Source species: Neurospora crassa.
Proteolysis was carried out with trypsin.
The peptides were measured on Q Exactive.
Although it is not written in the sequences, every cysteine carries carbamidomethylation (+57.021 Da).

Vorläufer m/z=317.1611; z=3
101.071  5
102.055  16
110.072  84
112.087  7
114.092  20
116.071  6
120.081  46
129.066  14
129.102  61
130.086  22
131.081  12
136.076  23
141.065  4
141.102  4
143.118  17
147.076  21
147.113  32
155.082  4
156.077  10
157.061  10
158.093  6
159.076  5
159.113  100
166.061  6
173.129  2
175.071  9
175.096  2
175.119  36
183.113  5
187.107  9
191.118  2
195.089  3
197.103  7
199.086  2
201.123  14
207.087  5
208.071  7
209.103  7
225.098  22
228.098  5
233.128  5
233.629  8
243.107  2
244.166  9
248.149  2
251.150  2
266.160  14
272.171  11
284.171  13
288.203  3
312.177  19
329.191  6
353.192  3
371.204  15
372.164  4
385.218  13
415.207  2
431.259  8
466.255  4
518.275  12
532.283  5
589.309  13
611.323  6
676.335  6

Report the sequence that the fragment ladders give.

A neutral mass of 948.461 Da follows from the precursor at m/z 317.1611 with charge 3+.

Reading the y ions from the C-terminus, with water plus a proton (19.018) as the start:
y1 147.113: +128.095 = K
y2 284.171: +137.058 = H
y3 371.204: +87.033 = S
y4 518.275: +147.071 = F
y5 589.309: +71.034 = A
y6 676.335: +87.026 = S
The whole peptide (MH+) lies 273.13 above the last y ion, matching possibly C(+57.02) + L/I (order not shown)

From these steps alone: [273.13]SAFSHK.

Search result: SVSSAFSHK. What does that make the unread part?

273.13 Da is SVS, whose residues add up to 273.132.
The whole peptide comes to 948.466 Da, against 948.461 measured.

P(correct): 0.99
Peak labels:
110.072 → immonium H
120.081 → immonium F
129.102 → y1-H2O
130.086 → y1-NH3
131.081 → SA-CO internal
141.065 → SA-H2O internal
147.076 → SS-CO internal
147.113 → y1
157.061 → SS-H2O internal
159.076 → SA internal
159.113 → a2
175.071 → SS internal
187.107 → b2
197.103 → SH-CO internal
207.087 → SH-H2O internal
225.098 → SH internal
266.160 → y2-H2O
284.171 → y2
353.192 → y3-H2O
371.204 → y3
372.164 → FSH internal
518.275 → y4
589.309 → y5
676.335 → y6